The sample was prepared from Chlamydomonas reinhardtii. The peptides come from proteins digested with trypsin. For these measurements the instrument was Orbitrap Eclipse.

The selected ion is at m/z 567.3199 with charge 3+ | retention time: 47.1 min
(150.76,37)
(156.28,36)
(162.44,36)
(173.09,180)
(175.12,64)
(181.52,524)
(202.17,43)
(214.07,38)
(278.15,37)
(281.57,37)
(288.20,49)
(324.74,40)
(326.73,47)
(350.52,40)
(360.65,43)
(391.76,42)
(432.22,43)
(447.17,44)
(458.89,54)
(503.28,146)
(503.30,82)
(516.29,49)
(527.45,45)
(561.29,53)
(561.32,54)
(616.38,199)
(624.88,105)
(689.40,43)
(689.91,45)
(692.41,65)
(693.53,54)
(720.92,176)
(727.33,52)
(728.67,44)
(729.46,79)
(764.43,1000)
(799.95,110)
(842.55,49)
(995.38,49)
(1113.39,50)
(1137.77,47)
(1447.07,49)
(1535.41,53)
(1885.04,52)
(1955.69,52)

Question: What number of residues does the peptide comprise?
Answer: The peptide is 16 residues long.

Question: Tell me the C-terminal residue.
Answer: Arginine (R)

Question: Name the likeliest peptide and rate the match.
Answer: TASGGNRVDLLLSQIR
Estimated confidence: 99%

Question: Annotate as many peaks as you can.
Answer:
173.09 b2
175.12 y1
288.20 y2
503.30 y4
561.32 prec-H2O+++
616.38 y5
692.41 y12++
720.92 y13++
729.46 y6
764.43 y14++
799.95 y15++
842.55 y7

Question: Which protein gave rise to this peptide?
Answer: 26S proteasome regulatory subunit RPN7 (CHLRE_13g581450v5, A0A2K3D0E5), residues 126 to 141.

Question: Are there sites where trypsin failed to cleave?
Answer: After R7; 1 in total.

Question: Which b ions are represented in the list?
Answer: b2.

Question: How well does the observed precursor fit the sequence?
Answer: Calculation gives m/z 567.3198, hence an error of +0.1 ppm.